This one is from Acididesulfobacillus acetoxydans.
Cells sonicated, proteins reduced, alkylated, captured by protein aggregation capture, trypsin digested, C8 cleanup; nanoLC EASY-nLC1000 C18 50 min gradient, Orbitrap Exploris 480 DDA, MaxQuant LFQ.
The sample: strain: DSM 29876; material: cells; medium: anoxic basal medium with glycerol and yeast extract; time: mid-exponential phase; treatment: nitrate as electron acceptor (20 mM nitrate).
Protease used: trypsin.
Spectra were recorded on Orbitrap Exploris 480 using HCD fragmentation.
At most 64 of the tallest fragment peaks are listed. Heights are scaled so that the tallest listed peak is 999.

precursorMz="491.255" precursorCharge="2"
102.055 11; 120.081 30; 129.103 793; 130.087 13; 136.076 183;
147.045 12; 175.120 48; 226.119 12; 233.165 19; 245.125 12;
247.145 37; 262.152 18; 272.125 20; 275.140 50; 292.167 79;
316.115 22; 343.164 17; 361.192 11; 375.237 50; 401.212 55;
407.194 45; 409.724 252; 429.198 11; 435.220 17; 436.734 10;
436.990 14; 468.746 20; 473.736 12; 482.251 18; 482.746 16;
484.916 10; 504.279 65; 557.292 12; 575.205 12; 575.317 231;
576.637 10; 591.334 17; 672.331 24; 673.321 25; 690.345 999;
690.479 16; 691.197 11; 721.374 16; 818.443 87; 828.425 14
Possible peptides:
1. YKDAELSR [very high, 99%]
Chemical formula: C42H68N12O15; Calculated monoisotopic mass: 980.4927 Da; Intensity explained: 67%; Bond coverage: 7 of 7; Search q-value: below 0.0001; Observed mass: 980.495 Da; Order not shown by the fragments: none
Fragment assignments:
102.055,imm. E
136.076,imm. Y
175.120,y1
245.125,y2-NH3
262.152,y2
275.140,b2-NH3
292.167,b2
316.115,internal DAE
375.237,y3
401.212,y7-NH3^2
407.194,b3
409.724,y7^2
429.198,internal DAEL
482.251,prec-H2O^2
482.746,prec-NH3^2
504.279,y4
575.317,y5
672.331,y6-H2O
673.321,y6-NH3
690.345,y6
818.443,y7